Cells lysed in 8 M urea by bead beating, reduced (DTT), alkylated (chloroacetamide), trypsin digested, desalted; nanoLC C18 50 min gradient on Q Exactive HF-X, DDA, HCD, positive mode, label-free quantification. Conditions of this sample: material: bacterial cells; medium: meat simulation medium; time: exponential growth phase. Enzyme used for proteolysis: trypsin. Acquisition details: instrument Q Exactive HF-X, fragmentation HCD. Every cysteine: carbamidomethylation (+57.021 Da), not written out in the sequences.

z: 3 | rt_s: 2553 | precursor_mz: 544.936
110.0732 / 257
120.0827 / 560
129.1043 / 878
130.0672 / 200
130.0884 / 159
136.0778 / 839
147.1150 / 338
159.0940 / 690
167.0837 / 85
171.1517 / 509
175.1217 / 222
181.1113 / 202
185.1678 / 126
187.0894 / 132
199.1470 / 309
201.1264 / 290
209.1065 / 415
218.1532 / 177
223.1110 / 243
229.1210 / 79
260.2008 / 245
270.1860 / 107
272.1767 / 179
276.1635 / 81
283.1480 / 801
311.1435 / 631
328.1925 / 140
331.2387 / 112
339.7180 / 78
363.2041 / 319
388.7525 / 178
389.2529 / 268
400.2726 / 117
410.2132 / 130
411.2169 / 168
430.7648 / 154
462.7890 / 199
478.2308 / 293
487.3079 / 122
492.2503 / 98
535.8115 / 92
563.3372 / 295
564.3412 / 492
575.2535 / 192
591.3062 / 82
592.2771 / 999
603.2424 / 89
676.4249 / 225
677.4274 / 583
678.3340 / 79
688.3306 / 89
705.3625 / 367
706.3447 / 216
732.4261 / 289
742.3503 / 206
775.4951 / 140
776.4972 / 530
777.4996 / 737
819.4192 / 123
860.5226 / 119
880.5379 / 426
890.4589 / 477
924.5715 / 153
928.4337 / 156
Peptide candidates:
1. SYKEYAWLNDSTR, confident
PTMs: none
Monoisotopic mass: 1631.7580 Da
Explained intensity: 26%
Bonds covered: 6 of 12
Organism: Brochothrix thermosphacta
Precursor neutral mass: 1631.786 Da
Order not shown by the fragments: S1-A6, S11-T12
What each peak is:
- 592.2771: y_5
- 136.0778: immonium Y
- 159.0940: immonium W
- 705.3625: y_6
- 363.2041: y_3
- 478.2308: y_4
- 223.1110: a_2
- 175.1217: y_1
- 742.3503: b_6
- 575.2535: y_5-NH3
- 928.4337: b_7
- 492.2503: int KEYA
- 688.3306: y_6-NH3
Probably co-isolated: VVAIDISDEK, 2+, precursor 544.80. Ions: y_1 147.1150, b_2 199.1470, b_3 270.1860, y_5 591.3062, y_7 819.4192, y_8 890.4589